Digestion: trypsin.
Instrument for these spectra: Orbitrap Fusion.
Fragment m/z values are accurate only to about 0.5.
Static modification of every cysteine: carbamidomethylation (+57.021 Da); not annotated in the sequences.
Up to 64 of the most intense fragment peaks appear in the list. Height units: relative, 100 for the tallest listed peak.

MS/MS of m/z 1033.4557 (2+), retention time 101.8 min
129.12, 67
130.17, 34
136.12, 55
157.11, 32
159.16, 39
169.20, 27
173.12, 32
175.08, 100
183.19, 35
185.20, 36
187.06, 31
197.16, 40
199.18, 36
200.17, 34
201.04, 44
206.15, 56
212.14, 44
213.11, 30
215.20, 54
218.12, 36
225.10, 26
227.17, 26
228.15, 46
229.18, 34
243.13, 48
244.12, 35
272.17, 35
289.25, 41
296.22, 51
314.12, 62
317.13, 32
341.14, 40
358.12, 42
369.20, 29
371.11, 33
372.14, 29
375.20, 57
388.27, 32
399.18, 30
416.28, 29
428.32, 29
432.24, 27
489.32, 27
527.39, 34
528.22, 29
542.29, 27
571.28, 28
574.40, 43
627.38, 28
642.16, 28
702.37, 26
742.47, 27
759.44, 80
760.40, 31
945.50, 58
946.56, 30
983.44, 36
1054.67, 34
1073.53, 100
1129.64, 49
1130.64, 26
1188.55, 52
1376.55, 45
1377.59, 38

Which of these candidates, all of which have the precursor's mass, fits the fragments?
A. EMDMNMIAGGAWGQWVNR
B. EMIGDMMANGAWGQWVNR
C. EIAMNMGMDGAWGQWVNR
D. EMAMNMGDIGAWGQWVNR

Pick C, EIAMNMGMDGAWGQWVNR. In terms of matched b and y ions, the counts are 9 for A, 9 for B, 12 for C and 8 for D.

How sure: near certain, 99%
Fragment annotation: [(175.08, "y1"), (289.25, "y2"), (388.27, "y3"), (574.40, "y4"), (702.37, "y5"), (759.44, "y6"), (945.50, "y7"), (1073.53, "y9"), (1188.55, "y10"), (1376.55, "y12"), (243.13, "b2"), (314.12, "b3"), (157.11, "y1-H2O"), (225.10, "b2-H2O"), (296.22, "b3-H2O"), (542.29, "b5-NH3"), (215.20, "a2"), (159.16, "imm W"), (760.40, "y6 isotope"), (946.56, "y7 isotope"), (1377.59, "y12 isotope")]